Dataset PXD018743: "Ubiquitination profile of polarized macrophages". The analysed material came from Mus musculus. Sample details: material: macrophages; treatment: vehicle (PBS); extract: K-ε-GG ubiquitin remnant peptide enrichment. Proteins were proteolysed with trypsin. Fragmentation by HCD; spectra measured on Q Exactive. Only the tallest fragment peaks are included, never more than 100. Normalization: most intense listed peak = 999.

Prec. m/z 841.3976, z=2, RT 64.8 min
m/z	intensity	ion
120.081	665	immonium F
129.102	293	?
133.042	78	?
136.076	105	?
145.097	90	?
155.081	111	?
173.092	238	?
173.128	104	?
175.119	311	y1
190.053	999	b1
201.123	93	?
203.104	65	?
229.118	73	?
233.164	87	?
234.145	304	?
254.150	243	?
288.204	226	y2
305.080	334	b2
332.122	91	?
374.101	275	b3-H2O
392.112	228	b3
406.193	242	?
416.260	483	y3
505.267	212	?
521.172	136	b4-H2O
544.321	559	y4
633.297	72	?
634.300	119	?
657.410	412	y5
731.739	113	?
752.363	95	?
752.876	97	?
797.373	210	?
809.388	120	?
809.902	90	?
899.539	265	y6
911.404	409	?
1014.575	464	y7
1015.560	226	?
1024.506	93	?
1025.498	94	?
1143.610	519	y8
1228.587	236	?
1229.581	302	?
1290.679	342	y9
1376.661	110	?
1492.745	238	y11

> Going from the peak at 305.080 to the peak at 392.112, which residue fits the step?
The spacing of 87.032 matches serine (S), whose residue mass is 87.032.

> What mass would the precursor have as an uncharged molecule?
Multiplying (m/z − 1.00728) by 2 gives a neutral mass of 1680.781 Da.

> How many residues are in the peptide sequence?
Length: 12 residues.

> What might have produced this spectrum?
[Acetyl]-M[Oxidation]DSFEDK[GG]LQQLR
P(correct): 99%
Other contenders: n/a

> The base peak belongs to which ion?
For m/z 190.053, the assignment is b1: the first residue (M), charge 1+.

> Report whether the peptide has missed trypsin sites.
Missed sites: 0.

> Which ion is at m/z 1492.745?
The ion y11 accounts for m/z 1492.745: the last 11 residues (DSFEDKLQQLR), charge 1+.